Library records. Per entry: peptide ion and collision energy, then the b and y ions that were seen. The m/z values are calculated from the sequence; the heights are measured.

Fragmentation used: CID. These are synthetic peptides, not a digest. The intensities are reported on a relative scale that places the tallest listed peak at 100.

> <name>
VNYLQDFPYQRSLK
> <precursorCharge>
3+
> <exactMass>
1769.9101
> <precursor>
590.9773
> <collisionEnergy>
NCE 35
ion at 214.119, 9 [b2]
ion at 260.197, 1 [y2]
ion at 316.198, 1 [y5++]
ion at 347.229, 1 [y3]
ion at 377.182, 7 [b3]
ion at 397.730, 1 [y6++]
ion at 446.256, 5 [y7++]
ion at 490.266, 4 [b4]
ion at 503.330, 1 [y4]
ion at 519.790, 13 [y8++]
ion at 577.304, 11 [y9++]
ion at 618.325, 1 [b5]
ion at 631.389, 1 [y5]
ion at 641.333, 39 [y10++]
ion at 697.875, 28 [y11++]
ion at 733.352, 4 [b6]
ion at 756.367, 1 [b12++]
ion at 779.407, 100 [y12++]
ion at 794.452, 1 [y6]
ion at 812.910, 1 [b13++]
ion at 836.428, 26 [y13++]
ion at 880.420, 1 [b7]
ion at 891.505, 1 [y7]
ion at 977.473, 1 [b8]
ion at 1038.573, 1 [y8]
ion at 1153.600, 1 [y9]
$$$$

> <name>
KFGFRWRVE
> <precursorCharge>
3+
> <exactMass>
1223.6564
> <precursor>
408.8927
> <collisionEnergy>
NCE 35
ion at 148.060, 1 [y1]
ion at 167.100, 1 [b3++]
ion at 202.119, 1 [y3++]
ion at 247.129, 1 [y2]
ion at 276.171, 1 [b2]
ion at 295.158, 1 [y4++]
ion at 318.684, 1 [b5++]
ion at 333.192, 1 [b3]
ion at 373.209, 1 [y5++]
ion at 403.230, 53 [y3]
ion at 411.724, 1 [b6++]
ion at 446.743, 1 [y6++]
ion at 475.254, 21 [y7++]
ion at 480.261, 1 [b4]
ion at 489.775, 1 [b7++]
ion at 539.309, 1 [b8++]
ion at 548.788, 100 [y8++]
ion at 589.309, 1 [y4]
ion at 636.362, 1 [b5]
ion at 745.410, 1 [y5]
ion at 822.441, 1 [b6]
$$$$

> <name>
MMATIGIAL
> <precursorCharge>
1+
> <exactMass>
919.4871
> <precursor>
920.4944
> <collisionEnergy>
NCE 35
ion at 316.223, 1 [y3]
ion at 334.125, 2 [b3]
ion at 373.245, 2 [y4]
ion at 435.173, 1 [b4]
ion at 486.329, 8 [y5]
ion at 548.257, 12 [b5]
ion at 587.376, 38 [y6]
ion at 605.279, 21 [b6]
ion at 658.413, 25 [y7]
ion at 718.363, 58 [b7]
ion at 789.400, 100 [b8]
ion at 789.454, 100 [y8]
$$$$

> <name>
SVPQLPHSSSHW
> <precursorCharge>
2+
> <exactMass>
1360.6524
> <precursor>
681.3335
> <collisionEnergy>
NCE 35
ion at 205.097, 1 [y1]
ion at 284.160, 1 [b3]
ion at 342.156, 1 [y2]
ion at 412.219, 1 [b4]
ion at 419.186, 1 [y7++]
ion at 429.188, 1 [y3]
ion at 467.243, 1 [b9++]
ion at 516.220, 1 [y4]
ion at 525.303, 1 [b5]
ion at 539.757, 1 [y9++]
ion at 579.289, 3 [b11++]
ion at 588.283, 100 [y10++]
ion at 603.252, 1 [y5]
ion at 622.356, 1 [b6]
ion at 637.817, 1 [y11++]
ion at 740.311, 1 [y6]
ion at 759.415, 1 [b7]
ion at 837.364, 7 [y7]
ion at 846.447, 1 [b8]
ion at 933.479, 1 [b9]
ion at 950.448, 2 [y8]
ion at 1020.511, 1 [b10]
ion at 1078.506, 1 [y9]
ion at 1157.570, 1 [b11]
ion at 1175.559, 2 [y10]
$$$$

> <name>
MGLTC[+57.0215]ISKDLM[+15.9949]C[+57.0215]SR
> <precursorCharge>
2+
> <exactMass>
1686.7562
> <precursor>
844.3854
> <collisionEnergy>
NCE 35
ion at 262.151, 3 [y2]
ion at 302.153, 5 [b3]
ion at 403.201, 6 [b4]
ion at 422.182, 14 [y3]
ion at 446.225, 2 [b8++]
ion at 463.215, 1 [y7++]
ion at 506.731, 1 [y8++]
ion at 560.280, 1 [b10++]
ion at 563.232, 10 [b5]
ion at 563.273, 10 [y9++]
ion at 569.217, 11 [y4]
ion at 633.798, 2 [b11++]
ion at 643.289, 17 [y10++]
ion at 676.316, 10 [b6]
ion at 682.301, 52 [y5]
ion at 693.812, 37 [y11++]
ion at 713.813, 5 [b12++]
ion at 750.354, 15 [y12++]
ion at 757.330, 3 [b13++]
ion at 763.348, 5 [b7]
ion at 778.865, 10 [y13++]
ion at 797.328, 48 [y6]
ion at 891.443, 11 [b8]
ion at 925.423, 27 [y7]
ion at 1006.470, 50 [b9]
ion at 1012.455, 100 [y8]
ion at 1119.554, 15 [b10]
ion at 1125.539, 31 [y9]
ion at 1266.589, 5 [b11]
ion at 1285.570, 20 [y10]
ion at 1386.617, 5 [y11]
ion at 1426.620, 2 [b12]
ion at 1499.702, 1 [y12]
ion at 1513.652, 4 [b13]
$$$$

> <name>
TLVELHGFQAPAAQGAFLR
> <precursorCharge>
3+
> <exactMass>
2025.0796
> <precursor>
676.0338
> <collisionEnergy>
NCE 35
ion at 215.139, 2 [b2]
ion at 282.169, 1 [y5++]
ion at 288.203, 4 [y2]
ion at 314.207, 2 [b3]
ion at 346.198, 1 [y6++]
ion at 347.200, 1 [b6++]
ion at 417.235, 2 [y8++]
ion at 435.271, 16 [y3]
ion at 443.250, 3 [b4]
ion at 449.245, 2 [b8++]
ion at 465.761, 100 [y9++]
ion at 501.280, 23 [y10++]
ion at 506.309, 8 [y4]
ion at 513.274, 8 [b9++]
ion at 548.793, 42 [b10++]
ion at 556.334, 2 [b5]
ion at 563.330, 45 [y5]
ion at 565.309, 5 [y11++]
ion at 597.319, 16 [b11++]
ion at 632.838, 30 [b12++]
ion at 668.356, 16 [b13++]
ion at 691.389, 25 [y6]
ion at 693.393, 3 [b6]
ion at 732.386, 40 [b14++]
ion at 750.414, 21 [b7]
ion at 760.896, 13 [b15++]
ion at 762.426, 18 [y7]
ion at 792.426, 4 [y15++]
ion at 796.415, 40 [b16++]
ion at 833.463, 11 [y8]
ion at 856.947, 12 [y16++]
ion at 869.949, 10 [b17++]
ion at 897.483, 17 [b8]
ion at 906.481, 99 [y17++]
ion at 926.491, 17 [b18++]
ion at 930.516, 52 [y9]
ion at 1001.553, 9 [y10]
ion at 1025.542, 13 [b9]
ion at 1096.579, 57 [b10]
ion at 1129.611, 1 [y11]
ion at 1264.668, 2 [b12]
ion at 1335.706, 2 [b13]
ion at 1520.786, 1 [b15]
$$$$

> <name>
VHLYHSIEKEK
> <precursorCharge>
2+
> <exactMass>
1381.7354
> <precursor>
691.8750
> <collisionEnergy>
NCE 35
ion at 237.135, 45 [b2]
ion at 276.155, 7 [y2]
ion at 350.219, 57 [b3]
ion at 367.208, 1 [y6++]
ion at 369.190, 2 [b6++]
ion at 404.250, 16 [y3]
ion at 425.732, 1 [b7++]
ion at 435.738, 3 [y7++]
ion at 490.253, 1 [b8++]
ion at 513.282, 15 [b4]
ion at 517.269, 2 [y8++]
ion at 533.293, 11 [y4]
ion at 554.301, 9 [b9++]
ion at 573.811, 26 [y9++]
ion at 618.822, 67 [b10++]
ion at 642.341, 82 [y10++]
ion at 646.377, 14 [y5]
ion at 650.341, 22 [b5]
ion at 733.409, 32 [y6]
ion at 737.373, 7 [b6]
ion at 850.457, 9 [b7]
ion at 870.468, 59 [y7]
ion at 979.500, 34 [b8]
ion at 1033.531, 84 [y8]
ion at 1107.595, 21 [b9]
ion at 1146.615, 100 [y9]
ion at 1236.637, 6 [b10]
ion at 1283.674, 1 [y10]
$$$$

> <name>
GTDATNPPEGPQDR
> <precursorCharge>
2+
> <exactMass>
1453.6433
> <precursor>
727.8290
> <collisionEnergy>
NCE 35
ion at 274.103, 1 [b3]
ion at 290.146, 1 [y2]
ion at 345.140, 1 [b4]
ion at 399.691, 1 [y7++]
ion at 418.204, 1 [y3]
ion at 446.188, 3 [b5]
ion at 448.217, 7 [y8++]
ion at 505.239, 1 [y9++]
ion at 515.257, 3 [y4]
ion at 555.762, 1 [y10++]
ion at 560.231, 12 [b6]
ion at 572.279, 9 [y5]
ion at 591.281, 2 [y11++]
ion at 648.794, 1 [y12++]
ion at 657.284, 2 [b7]
ion at 699.318, 1 [y13++]
ion at 701.321, 1 [y6]
ion at 754.337, 1 [b8]
ion at 798.374, 8 [y7]
ion at 883.379, 4 [b9]
ion at 895.427, 100 [y8]
ion at 940.401, 1 [b10]
ion at 1009.470, 11 [y9]
ion at 1037.453, 1 [b11]
ion at 1110.517, 3 [y10]
ion at 1165.512, 1 [b12]
ion at 1181.555, 1 [y11]
ion at 1280.539, 1 [b13]
ion at 1296.582, 1 [y12]
$$$$

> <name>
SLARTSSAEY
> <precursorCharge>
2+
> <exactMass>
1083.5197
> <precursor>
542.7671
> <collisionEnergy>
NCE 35
ion at 182.081, 30 [y1]
ion at 201.123, 10 [b2]
ion at 265.158, 1 [b5++]
ion at 272.160, 2 [b3]
ion at 311.124, 12 [y2]
ion at 352.190, 1 [b7++]
ion at 382.161, 5 [y3]
ion at 387.709, 4 [b8++]
ion at 428.262, 9 [b4]
ion at 442.709, 3 [y8++]
ion at 452.230, 73 [b9++]
ion at 469.193, 10 [y4]
ion at 499.251, 4 [y9++]
ion at 529.309, 5 [b5]
ion at 556.225, 2 [y5]
ion at 616.341, 19 [b6]
ion at 657.273, 8 [y6]
ion at 703.373, 20 [b7]
ion at 774.410, 52 [b8]
ion at 813.374, 5 [y7]
ion at 884.411, 28 [y8]
ion at 903.453, 100 [b9]
ion at 997.495, 1 [y9]
$$$$

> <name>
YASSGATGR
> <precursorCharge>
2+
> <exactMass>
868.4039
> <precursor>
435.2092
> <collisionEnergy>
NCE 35
ion at 175.119, 5 [y1]
ion at 202.616, 1 [y4++]
ion at 231.127, 1 [y5++]
ion at 232.140, 1 [y2]
ion at 235.108, 54 [b2]
ion at 318.159, 5 [y7++]
ion at 322.140, 11 [b3]
ion at 333.188, 6 [y3]
ion at 353.678, 1 [y8++]
ion at 404.225, 18 [y4]
ion at 409.172, 25 [b4]
ion at 461.247, 19 [y5]
ion at 466.193, 12 [b5]
ion at 537.230, 15 [b6]
ion at 548.279, 17 [y6]
ion at 635.311, 100 [y7]
ion at 638.278, 2 [b7]
ion at 695.299, 2 [b8]
ion at 706.348, 9 [y8]
$$$$

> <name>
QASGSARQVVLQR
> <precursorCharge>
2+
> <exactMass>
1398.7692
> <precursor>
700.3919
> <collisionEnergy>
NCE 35
ion at 200.103, 3 [b2]
ion at 287.135, 4 [b3]
ion at 303.178, 14 [y2]
ion at 344.156, 1 [b4]
ion at 371.732, 6 [y6++]
ion at 416.262, 57 [y3]
ion at 431.188, 6 [b5]
ion at 443.230, 7 [b9++]
ion at 485.301, 43 [y8++]
ion at 492.765, 14 [b10++]
ion at 502.226, 6 [b6]
ion at 515.330, 45 [y4]
ion at 549.307, 20 [b11++]
ion at 557.328, 15 [y10++]
ion at 600.844, 41 [y11++]
ion at 613.336, 19 [b12++]
ion at 614.398, 34 [y5]
ion at 636.363, 59 [y12++]
ion at 658.327, 32 [b7]
ion at 742.457, 55 [y6]
ion at 786.385, 10 [b8]
ion at 885.454, 25 [b9]
ion at 898.558, 13 [y7]
ion at 969.595, 5 [y8]
ion at 984.522, 67 [b10]
ion at 1056.627, 1 [y9]
ion at 1097.606, 51 [b11]
ion at 1200.681, 8 [y11]
ion at 1225.665, 100 [b12]
ion at 1271.718, 8 [y12]
$$$$

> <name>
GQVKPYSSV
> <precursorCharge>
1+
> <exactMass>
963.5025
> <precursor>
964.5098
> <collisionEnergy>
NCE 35
ion at 285.156, 14 [b3]
ion at 292.150, 1 [y3]
ion at 413.251, 7 [b4]
ion at 455.214, 1 [y4]
ion at 510.303, 5 [b5]
ion at 552.266, 100 [y5]
ion at 673.367, 24 [b6]
ion at 680.361, 61 [y6]
ion at 760.399, 35 [b7]
ion at 779.430, 30 [y7]
ion at 847.431, 36 [b8]
ion at 907.488, 1 [y8]
$$$$

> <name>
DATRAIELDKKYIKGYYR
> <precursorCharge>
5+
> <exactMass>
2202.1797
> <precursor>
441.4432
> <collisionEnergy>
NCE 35
ion at 175.119, 1 [y1]
ion at 187.071, 8 [b2]
ion at 222.614, 1 [b4++]
ion at 229.459, 3 [y5+++]
ion at 251.126, 1 [y3++]
ion at 258.132, 1 [b5++]
ion at 267.154, 1 [y6+++]
ion at 279.637, 1 [y4++]
ion at 288.119, 1 [b3]
ion at 314.674, 3 [b6++]
ion at 321.508, 1 [y7+++]
ion at 338.182, 1 [y2]
ion at 343.685, 1 [y5++]
ion at 364.206, 4 [y8+++]
ion at 371.868, 1 [b10+++]
ion at 379.196, 2 [b7++]
ion at 400.227, 1 [y6++]
ion at 435.738, 1 [b8++]
ion at 444.220, 1 [b4]
ion at 445.247, 1 [y10+++]
ion at 481.758, 5 [y7++]
ion at 482.942, 26 [y11+++]
ion at 493.251, 9 [b9++]
ion at 501.246, 11 [y3]
ion at 515.257, 5 [b5]
ion at 525.956, 100 [y12+++]
ion at 545.806, 7 [y8++]
ion at 549.314, 2 [b14+++]
ion at 557.299, 1 [b10++]
ion at 558.267, 5 [y4]
ion at 563.651, 9 [y13+++]
ion at 568.321, 1 [b15+++]
ion at 587.330, 7 [y14+++]
ion at 621.346, 1 [b11++]
ion at 622.676, 1 [b16+++]
ion at 628.341, 5 [b6]
ion at 639.363, 1 [y15+++]
ion at 667.367, 2 [y10++]
ion at 673.046, 1 [y16+++]
ion at 686.362, 1 [y5]
ion at 702.878, 1 [b12++]
ion at 757.384, 5 [b7]
ion at 759.420, 1 [b13++]
ion at 788.430, 1 [y12++]
ion at 799.446, 2 [y6]
ion at 870.468, 1 [b8]
ion at 880.491, 1 [y14++]
ion at 962.509, 1 [y7]
ion at 985.495, 1 [b9]
$$$$

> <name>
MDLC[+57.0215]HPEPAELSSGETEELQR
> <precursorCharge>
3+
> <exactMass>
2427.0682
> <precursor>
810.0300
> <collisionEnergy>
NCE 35
ion at 247.075, 1 [b2]
ion at 303.178, 20 [y2]
ion at 329.128, 1 [b5++]
ion at 360.159, 2 [b3]
ion at 388.201, 3 [y6++]
ion at 416.262, 26 [y3]
ion at 442.175, 1 [b7++]
ion at 481.233, 3 [y8++]
ion at 490.702, 1 [b8++]
ion at 520.189, 4 [b4]
ion at 524.749, 8 [y9++]
ion at 526.220, 7 [b9++]
ion at 545.304, 58 [y4]
ion at 568.265, 16 [y10++]
ion at 590.742, 25 [b10++]
ion at 624.807, 23 [y11++]
ion at 647.284, 69 [b11++]
ion at 657.248, 14 [b5]
ion at 674.347, 69 [y5]
ion at 689.328, 5 [y12++]
ion at 690.800, 47 [b12++]
ion at 724.847, 6 [y13++]
ion at 734.316, 44 [b13++]
ion at 754.301, 48 [b6]
ion at 762.827, 44 [b14++]
ion at 773.373, 20 [y14++]
ion at 775.394, 93 [y6]
ion at 827.348, 44 [b15++]
ion at 837.894, 1 [y15++]
ion at 877.872, 67 [b16++]
ion at 883.344, 20 [b7]
ion at 886.421, 20 [y16++]
ion at 904.437, 47 [y7]
ion at 942.393, 53 [b17++]
ion at 954.950, 4 [y17++]
ion at 961.458, 100 [y8]
ion at 980.396, 2 [b8]
ion at 1006.914, 51 [b18++]
ion at 1048.491, 68 [y9]
ion at 1051.434, 12 [b9]
ion at 1063.456, 67 [b19++]
ion at 1091.508, 4 [y19++]
ion at 1127.486, 87 [b20++]
ion at 1135.523, 49 [y10]
ion at 1149.021, 2 [y20++]
ion at 1180.476, 32 [b10]
ion at 1248.607, 14 [y11]
ion at 1293.560, 25 [b11]
ion at 1377.649, 3 [y12]
ion at 1380.592, 11 [b12]
ion at 1467.624, 2 [b13]
ion at 1524.646, 2 [b14]
ion at 1545.739, 1 [y14]
ion at 1653.688, 2 [b15]
ion at 1754.736, 1 [b16]
ion at 1883.779, 1 [b17]
$$$$